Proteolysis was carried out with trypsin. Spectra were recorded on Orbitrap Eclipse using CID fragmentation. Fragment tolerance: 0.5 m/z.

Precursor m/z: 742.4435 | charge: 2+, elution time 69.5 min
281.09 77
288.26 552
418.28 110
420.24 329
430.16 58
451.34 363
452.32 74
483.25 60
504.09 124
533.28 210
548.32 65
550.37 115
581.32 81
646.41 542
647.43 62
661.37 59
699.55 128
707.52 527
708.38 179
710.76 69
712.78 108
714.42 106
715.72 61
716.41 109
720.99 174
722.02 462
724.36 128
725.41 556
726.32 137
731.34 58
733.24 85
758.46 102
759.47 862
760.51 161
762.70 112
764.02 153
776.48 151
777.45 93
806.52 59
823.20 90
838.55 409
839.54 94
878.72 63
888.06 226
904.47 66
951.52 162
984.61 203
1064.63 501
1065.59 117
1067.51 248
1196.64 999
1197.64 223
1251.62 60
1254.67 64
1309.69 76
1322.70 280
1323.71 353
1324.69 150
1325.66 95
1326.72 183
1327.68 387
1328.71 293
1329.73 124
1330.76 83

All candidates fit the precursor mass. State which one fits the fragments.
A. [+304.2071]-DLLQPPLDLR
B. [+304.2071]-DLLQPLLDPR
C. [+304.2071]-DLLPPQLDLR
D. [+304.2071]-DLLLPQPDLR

D, which is [+304.2071]-DLLLPQPDLR. Series b and y, matched ions: 10 for A, 9 for B, 9 for C and 12 for D.

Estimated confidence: almost certain, 99%
Labelled peaks: {"y(2)": 288.26, "b(1)": 420.24, "y(4)-NH3": 483.25, "b(2)": 533.28, "b(3)": 646.41, "b(3) isotope": 647.43, "y(6)": 725.41, "y(6) isotope": 726.32, "precursor-H2O++": 733.24, "b(4)": 759.47, "b(4) isotope": 760.51, "y(7)": 838.55, "y(7) isotope": 839.54, "y(8)": 951.52, "b(6)": 984.61, "y(9)": 1064.63, "y(9) isotope": 1065.59, "b(8)": 1196.64, "b(8) isotope": 1197.64, "b(9)": 1309.69}